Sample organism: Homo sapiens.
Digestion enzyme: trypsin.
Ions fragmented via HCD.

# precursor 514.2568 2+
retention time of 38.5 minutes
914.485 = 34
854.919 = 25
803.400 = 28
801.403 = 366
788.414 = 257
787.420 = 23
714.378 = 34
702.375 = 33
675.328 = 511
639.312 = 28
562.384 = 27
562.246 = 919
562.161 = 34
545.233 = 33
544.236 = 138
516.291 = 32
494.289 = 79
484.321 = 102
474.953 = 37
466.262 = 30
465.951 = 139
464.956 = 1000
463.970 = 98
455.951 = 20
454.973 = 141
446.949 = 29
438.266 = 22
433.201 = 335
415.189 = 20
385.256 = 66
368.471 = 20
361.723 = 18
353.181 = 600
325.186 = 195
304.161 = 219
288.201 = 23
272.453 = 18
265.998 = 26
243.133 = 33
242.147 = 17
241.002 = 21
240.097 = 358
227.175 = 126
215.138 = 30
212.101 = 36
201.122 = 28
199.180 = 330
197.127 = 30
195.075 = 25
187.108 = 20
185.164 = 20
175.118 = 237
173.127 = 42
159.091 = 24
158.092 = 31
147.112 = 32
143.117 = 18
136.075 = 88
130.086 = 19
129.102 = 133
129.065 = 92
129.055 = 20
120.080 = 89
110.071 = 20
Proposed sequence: (pyro)-QQLLEEER 0.99
Precursor error: +0.8 ppm
Bonds covered: 6 of 7
From protein: Ribosome biogenesis protein SLX9 homolog (SLX9, Q9NSI2)
Taxon: Homo sapiens
Neutral mass: 1026.499 Da
Annotation: y1-NH3 at 158.09 | y1 at 175.12 | int. LL-CO at 199.18 | a2 at 212.10 | int. LE-CO at 215.14 | int. LL at 227.18 | b2 at 240.10 | int. QL at 242.15 | int. LE at 243.13 | y2 at 304.16 | a3 at 325.19 | b3 at 353.18 | y3-H2O at 415.19 | y3 at 433.20 | a4 at 438.27 | b4 at 466.26 | y4-H2O at 544.24 | y4 at 562.25 | y5 at 675.33 | y6 at 788.41